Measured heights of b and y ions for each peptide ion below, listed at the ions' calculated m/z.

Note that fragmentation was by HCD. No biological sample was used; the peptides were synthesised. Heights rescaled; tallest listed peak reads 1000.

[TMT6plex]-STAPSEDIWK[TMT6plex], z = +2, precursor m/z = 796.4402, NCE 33
-----
317.202 360 [b1]
376.276 680 [y1]
418.250 510 [b2]
489.287 1000 [b3]
552.300 20 [y7^2]
562.355 540 [y2]
673.372 60 [b5]
675.439 730 [y3]
790.466 220 [y4]
802.414 150 [b6]
917.441 860 [b7]
919.509 50 [y5]
1006.541 80 [y6]
1030.525 230 [b8]
1103.593 850 [y7]
1174.631 170 [y8]
1216.605 150 [b9]
1275.678 160 [y9]
-----

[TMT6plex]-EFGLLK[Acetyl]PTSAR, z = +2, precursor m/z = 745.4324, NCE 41
-----
175.119 860 [y1]
246.156 150 [y2]
333.188 150 [y3]
351.201 30 [y6^2]
359.213 1000 [b1]
434.236 50 [y4]
506.281 250 [b2]
531.289 470 [y5]
563.303 660 [b3]
658.377 20 [b10^2]
676.387 800 [b4]
701.394 160 [y6]
789.471 440 [b5]
814.478 120 [y7]
927.562 50 [y8]
959.576 190 [b6]
984.584 160 [y9]
1131.652 240 [y10]
-----

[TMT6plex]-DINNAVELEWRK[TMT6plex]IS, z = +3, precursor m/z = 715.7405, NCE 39
-----
219.134 23 [y2]
345.197 1000 [b1]
366.750 34 [y4^2]
458.281 307 [b2]
459.790 705 [y5^2]
524.311 34 [y6^2]
572.324 375 [b3]
576.392 284 [y3]
580.853 341 [y7^2]
645.374 23 [y8^2]
686.367 614 [b4]
694.909 34 [y9^2]
730.427 80 [y10^2]
732.493 45 [y4]
757.404 659 [b5]
785.415 102 [b11^2]
787.449 57 [y11^2]
844.470 114 [y12^2]
856.473 250 [b6]
901.012 148 [y13^2]
918.572 102 [y5]
985.515 398 [b7]
1047.615 45 [y6]
1098.599 68 [b8]
1160.699 57 [y7]
1227.642 114 [b9]
1289.741 91 [y8]
1388.810 45 [y9]
-----

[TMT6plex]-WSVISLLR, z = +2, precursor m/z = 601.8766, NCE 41
-----
175.119 1000 [y1]
288.203 80 [y2]
401.287 50 [y3]
416.250 220 [b1]
488.319 100 [y4]
503.282 370 [b2]
601.403 380 [y5]
602.350 990 [b3]
700.472 90 [y6]
715.434 420 [b4]
787.504 380 [y7]
802.466 660 [b5]
915.550 110 [b6]
-----

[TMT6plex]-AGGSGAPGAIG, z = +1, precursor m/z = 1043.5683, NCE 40
-----
189.123 40 [y2]
301.207 360 [b1]
358.229 220 [b2]
414.235 70 [y5]
415.250 260 [b3]
502.282 530 [b4]
559.304 1000 [b5]
630.341 380 [b6]
727.394 30 [b7]
784.415 140 [b8]
855.452 40 [b9]
-----

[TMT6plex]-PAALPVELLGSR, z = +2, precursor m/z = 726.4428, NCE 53
-----
175.119 400 [y1]
262.151 70 [y2]
319.172 110 [y3]
327.223 60 [b1]
398.260 990 [b2]
432.257 80 [y4]
469.297 1000 [b3]
545.341 120 [y5]
582.381 630 [b4]
674.383 10 [y6]
679.434 30 [b5]
778.502 50 [b6]
870.504 40 [y8]
907.545 20 [b7]
-----

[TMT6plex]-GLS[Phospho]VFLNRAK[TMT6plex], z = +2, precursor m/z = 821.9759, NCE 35
-----
287.192 620 [b1]
376.276 1000 [y1]
400.276 680 [b2]
415.774 50 [y5^2]
447.313 360 [y2]
489.308 90 [y6^2]
538.843 330 [y7^2]
603.414 110 [y3]
717.457 280 [y4]
830.541 220 [y5]
977.609 360 [y6]
1076.678 430 [y7]
1243.676 60 [y8]
-----

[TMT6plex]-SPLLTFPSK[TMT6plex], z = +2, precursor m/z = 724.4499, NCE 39
-----
317.202 630 [b1]
376.276 200 [y1]
414.255 20 [b2]
463.308 60 [y2]
527.339 280 [b3]
560.361 1000 [y3]
566.352 20 [y8^2]
640.423 240 [b4]
707.429 310 [y4]
741.471 240 [b5]
808.477 240 [y5]
888.539 120 [b6]
921.561 100 [y6]
1034.645 20 [y7]
1131.698 140 [y8]
-----

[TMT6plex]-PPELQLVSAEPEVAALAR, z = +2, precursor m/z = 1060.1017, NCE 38
-----
175.119 520 [y1]
246.156 90 [y2]
327.223 120 [b1]
359.240 70 [y3]
430.277 120 [y4]
501.314 130 [y5]
553.318 740 [b3]
600.383 440 [y6]
666.402 400 [b4]
729.425 20 [y7]
794.461 640 [b5]
826.478 1000 [y8]
907.545 470 [b6]
955.521 90 [y9]
1006.613 360 [b7]
1026.558 120 [y10]
1093.646 140 [b8]
1113.590 330 [y11]
1164.683 120 [b9]
1212.658 250 [y12]
1293.725 390 [b10]
1325.742 200 [y13]
1453.801 140 [y14]
1519.821 40 [b12]
1566.885 140 [y15]
1618.889 10 [b13]
1689.926 10 [b14]
1695.928 30 [y16]
1792.980 140 [y17]
-----

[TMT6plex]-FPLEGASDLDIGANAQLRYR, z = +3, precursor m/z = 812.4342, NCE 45
-----
175.119 510 [y1]
247.645 10 [y3^2]
338.182 220 [y2]
368.217 10 [y5^2]
377.239 1000 [b1]
403.735 40 [y6^2]
460.757 30 [y7^2]
474.291 150 [b2]
494.283 40 [y3]
496.275 30 [y8^2]
524.786 80 [y9^2]
581.328 400 [y10^2]
587.375 460 [b3]
607.367 30 [y4]
638.841 10 [y11^2]
695.383 100 [y12^2]
716.418 330 [b4]
735.426 20 [y5]
773.440 470 [b5]
806.463 50 [y6]
844.477 130 [b6]
920.506 30 [y7]
931.509 80 [b7]
991.543 30 [y8]
1030.032 20 [y19^2]
1046.536 260 [b8]
1048.565 130 [y9]
1049.560 50 [b18^2]
1159.620 10 [b9]
1161.649 90 [y10]
1274.647 100 [b10]
1276.676 40 [y11]
1389.760 20 [y12]
1444.752 10 [b12]
-----

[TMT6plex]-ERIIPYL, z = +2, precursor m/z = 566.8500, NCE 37
-----
132.102 93 [y1]
295.165 370 [y2]
359.213 148 [b1]
371.245 519 [b4^2]
392.218 556 [y3]
419.771 1000 [b5^2]
501.303 593 [b6^2]
515.314 426 [b2]
628.398 278 [b3]
741.482 648 [b4]
774.487 315 [y6]
1001.598 148 [b6]
-----

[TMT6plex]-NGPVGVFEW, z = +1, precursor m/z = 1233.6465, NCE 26
-----
344.213 160 [b1]
401.235 120 [b2]
498.287 40 [b3]
597.356 420 [b4]
654.377 280 [b5]
753.446 770 [b6]
833.419 70 [y7]
890.441 200 [y8]
900.514 460 [b7]
1029.557 1000 [b8]
-----